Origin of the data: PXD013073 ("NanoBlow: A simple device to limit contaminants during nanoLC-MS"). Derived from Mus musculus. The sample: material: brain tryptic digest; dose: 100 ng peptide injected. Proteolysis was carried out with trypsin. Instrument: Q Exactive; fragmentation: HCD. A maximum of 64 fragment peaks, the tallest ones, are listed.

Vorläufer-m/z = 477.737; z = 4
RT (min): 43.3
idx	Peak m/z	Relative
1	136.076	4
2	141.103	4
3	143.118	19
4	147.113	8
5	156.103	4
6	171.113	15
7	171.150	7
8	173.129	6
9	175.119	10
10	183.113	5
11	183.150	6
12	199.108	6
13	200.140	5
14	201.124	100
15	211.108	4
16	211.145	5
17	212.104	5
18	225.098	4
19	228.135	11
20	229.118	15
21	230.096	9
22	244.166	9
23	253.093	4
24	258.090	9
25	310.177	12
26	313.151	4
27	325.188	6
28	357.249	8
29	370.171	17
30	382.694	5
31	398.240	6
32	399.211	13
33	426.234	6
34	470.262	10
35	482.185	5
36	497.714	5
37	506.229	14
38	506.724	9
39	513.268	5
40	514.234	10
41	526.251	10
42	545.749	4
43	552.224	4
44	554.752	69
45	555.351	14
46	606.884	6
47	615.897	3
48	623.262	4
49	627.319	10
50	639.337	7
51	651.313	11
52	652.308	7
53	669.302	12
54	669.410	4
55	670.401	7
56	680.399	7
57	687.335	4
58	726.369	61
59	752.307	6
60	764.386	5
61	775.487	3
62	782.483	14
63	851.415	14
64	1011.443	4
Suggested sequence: TPNLSSSLPC[+57.0215]SHLDSHR, probability 99%
PTMs: carbamidomethylation on C10
Molecular formula: C78H126N26O28S
Cleavages seen: 13 of 16
Protein match: Drebrin (Dbn1, Q9QXS6)
Location: 358-374
Protein's organism: Mus musculus
Stretches of unproven order: T1-P2, S15-H16
Marked peaks: a2 (171.11) | y1 (175.12) | b2 (199.11) | b3 (313.15) | int PNL (325.19) | y9^3 (370.17) | y6^2 (382.69) | a4 (398.24) | y3 (399.21) | b4 (426.23) | int PC[+57.0215]SH (482.19) | y8-NH3^2 (497.71) | y8^2 (506.23) | b5 (513.27) | y4 (514.23) | y9-H2O^2 (545.75) | y9^2 (554.75) | y5 (627.32) | b7 (687.34) | y6 (764.39) | y7 (851.42) | y8 (1011.44)